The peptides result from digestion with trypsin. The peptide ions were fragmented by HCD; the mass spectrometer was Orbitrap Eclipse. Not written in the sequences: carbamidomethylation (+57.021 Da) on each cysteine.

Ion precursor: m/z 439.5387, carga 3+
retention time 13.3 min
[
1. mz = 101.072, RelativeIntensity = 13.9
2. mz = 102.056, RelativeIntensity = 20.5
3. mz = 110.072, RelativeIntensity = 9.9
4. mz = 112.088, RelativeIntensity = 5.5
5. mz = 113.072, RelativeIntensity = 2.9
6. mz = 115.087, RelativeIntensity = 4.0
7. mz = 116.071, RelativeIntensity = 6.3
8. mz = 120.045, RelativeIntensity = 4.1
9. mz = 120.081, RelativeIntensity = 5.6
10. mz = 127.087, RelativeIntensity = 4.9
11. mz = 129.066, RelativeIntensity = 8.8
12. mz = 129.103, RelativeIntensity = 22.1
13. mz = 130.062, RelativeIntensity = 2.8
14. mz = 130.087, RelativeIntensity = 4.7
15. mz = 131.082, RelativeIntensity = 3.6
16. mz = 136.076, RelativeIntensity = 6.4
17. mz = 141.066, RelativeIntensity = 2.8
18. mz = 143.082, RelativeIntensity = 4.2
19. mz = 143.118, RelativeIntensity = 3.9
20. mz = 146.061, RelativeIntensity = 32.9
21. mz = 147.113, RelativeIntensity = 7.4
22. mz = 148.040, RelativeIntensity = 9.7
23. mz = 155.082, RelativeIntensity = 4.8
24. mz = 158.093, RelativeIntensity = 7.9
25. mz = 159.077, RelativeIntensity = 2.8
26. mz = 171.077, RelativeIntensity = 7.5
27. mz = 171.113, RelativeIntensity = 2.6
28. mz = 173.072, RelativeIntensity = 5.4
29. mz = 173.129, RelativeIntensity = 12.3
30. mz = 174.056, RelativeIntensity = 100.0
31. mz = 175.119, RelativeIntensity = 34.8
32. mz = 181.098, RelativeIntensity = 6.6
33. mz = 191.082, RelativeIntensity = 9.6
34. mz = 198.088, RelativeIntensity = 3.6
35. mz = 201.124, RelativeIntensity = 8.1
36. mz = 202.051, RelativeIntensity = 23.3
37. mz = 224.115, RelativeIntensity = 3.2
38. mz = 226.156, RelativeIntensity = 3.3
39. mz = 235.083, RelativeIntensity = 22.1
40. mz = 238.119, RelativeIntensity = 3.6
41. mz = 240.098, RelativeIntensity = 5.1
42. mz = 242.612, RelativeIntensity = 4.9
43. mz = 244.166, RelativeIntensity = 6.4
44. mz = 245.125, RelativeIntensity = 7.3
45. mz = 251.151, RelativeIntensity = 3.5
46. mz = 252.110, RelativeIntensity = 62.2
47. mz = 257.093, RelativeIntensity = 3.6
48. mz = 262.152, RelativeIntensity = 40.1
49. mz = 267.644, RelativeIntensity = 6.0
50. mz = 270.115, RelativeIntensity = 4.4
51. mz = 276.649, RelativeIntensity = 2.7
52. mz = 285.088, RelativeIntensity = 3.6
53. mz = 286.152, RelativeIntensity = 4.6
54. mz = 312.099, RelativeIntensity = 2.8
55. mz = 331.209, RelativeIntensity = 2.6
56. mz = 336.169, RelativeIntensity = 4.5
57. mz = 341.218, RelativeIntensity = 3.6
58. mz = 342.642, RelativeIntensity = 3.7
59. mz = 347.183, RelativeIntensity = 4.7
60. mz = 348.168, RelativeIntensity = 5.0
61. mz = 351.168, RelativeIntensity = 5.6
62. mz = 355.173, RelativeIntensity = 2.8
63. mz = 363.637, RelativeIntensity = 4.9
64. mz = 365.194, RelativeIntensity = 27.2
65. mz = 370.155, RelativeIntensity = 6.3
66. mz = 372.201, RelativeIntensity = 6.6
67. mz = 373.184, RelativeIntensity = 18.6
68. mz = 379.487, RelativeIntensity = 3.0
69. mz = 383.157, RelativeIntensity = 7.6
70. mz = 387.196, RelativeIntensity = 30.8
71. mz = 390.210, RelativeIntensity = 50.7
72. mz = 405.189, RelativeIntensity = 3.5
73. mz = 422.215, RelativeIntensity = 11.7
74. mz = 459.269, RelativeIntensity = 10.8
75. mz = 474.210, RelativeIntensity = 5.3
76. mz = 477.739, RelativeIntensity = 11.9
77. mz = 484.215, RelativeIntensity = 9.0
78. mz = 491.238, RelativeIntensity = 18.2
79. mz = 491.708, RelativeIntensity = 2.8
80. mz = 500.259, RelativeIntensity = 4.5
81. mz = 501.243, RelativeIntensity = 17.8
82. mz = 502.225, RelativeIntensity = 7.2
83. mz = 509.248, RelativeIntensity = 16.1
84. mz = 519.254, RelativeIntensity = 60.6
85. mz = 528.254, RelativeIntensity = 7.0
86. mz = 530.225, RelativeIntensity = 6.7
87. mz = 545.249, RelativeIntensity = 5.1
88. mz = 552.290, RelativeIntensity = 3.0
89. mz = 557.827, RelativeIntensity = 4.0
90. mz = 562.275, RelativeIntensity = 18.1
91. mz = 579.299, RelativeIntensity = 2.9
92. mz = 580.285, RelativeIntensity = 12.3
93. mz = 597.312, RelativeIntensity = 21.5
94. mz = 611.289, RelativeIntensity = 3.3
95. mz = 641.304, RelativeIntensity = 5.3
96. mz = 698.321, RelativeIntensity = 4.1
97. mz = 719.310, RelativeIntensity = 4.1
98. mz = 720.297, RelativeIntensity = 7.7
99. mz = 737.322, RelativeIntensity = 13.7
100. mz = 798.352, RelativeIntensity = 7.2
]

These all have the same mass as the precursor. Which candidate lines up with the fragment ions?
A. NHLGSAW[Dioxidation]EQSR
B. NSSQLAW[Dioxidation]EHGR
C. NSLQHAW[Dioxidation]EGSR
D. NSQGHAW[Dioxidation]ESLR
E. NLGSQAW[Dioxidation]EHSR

A: NHLGSAW[Dioxidation]EQSR. In terms of matched b and y ions, the counts are 11 for A, 1 for B, 4 for C, 1 for D and 4 for E.

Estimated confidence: fairly confident
Explained peaks: 175.119 [y1]; 262.152 [y2]; 390.210 [y3]; 519.254 [y4]; 737.322 [y5]; 252.110 [b2]; 365.194 [b3]; 422.215 [b4]; 509.248 [b5]; 580.285 [b6]; 798.352 [b7]; 158.093 [y1-NH3]; 245.125 [y2-NH3]; 372.201 [y3-H2O]; 373.184 [y3-NH3]; 501.243 [y4-H2O]; 502.225 [y4-NH3]; 719.310 [y5-H2O]; 720.297 [y5-NH3]; 235.083 [b2-NH3]; 347.183 [b3-H2O]; 348.168 [b3-NH3]; 405.189 [b4-NH3]; 491.238 [b5-H2O]; 562.275 [b6-H2O]; 224.115 [a2]; 552.290 [a6]; 131.082 [int SA-CO]; 141.066 [int SA-H2O]; 143.118 [int LG-CO]; 159.077 [int SA]; 171.113 [int LG]; 251.151 [int HL]; 101.072 [imm Q]; 102.056 [imm E]; 110.072 [imm H]; 112.088 [imm R-NH3]